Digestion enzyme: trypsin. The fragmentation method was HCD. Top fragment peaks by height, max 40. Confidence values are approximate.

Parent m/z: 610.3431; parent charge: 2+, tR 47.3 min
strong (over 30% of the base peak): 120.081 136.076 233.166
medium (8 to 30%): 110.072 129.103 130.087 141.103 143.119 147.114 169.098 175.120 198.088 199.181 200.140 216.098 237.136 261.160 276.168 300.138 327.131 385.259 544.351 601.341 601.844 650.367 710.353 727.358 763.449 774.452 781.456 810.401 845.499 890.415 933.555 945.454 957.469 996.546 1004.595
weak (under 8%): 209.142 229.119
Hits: {"QSAGLIFNTLR": "secure, 99%"}
Modified residues: none; Calculated monoisotopic mass: 1218.6721 Da; Error: -0.3 ppm; Cleavages seen: 5 of 10; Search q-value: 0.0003; Protein: Glycosyltransferase (CFC21_009592, A0A9R1ITU9); Location: 199-209; Precursor neutral mass: 1218.672 Da
Ion assignments: 120.081 imm F, 175.120 y1+, 198.088 b2-H2O+, 216.098 b2+, 327.131 b4-NH3+, 601.341 precursor-H2O++, 601.844 precursor-H2O++ isotope, 650.367 y5+, 763.449 y6+, 933.555 y8+, 1004.595 y9+
Likely interfering peptide: HVGVGGYGYPAMVALNVK, 3+, precursor 611.32. Ions: 147.114 y1+, 237.136 b2+, 544.351 y5+, 727.358 b8+, 774.452 y7+, 845.499 y8+, 890.415 b9+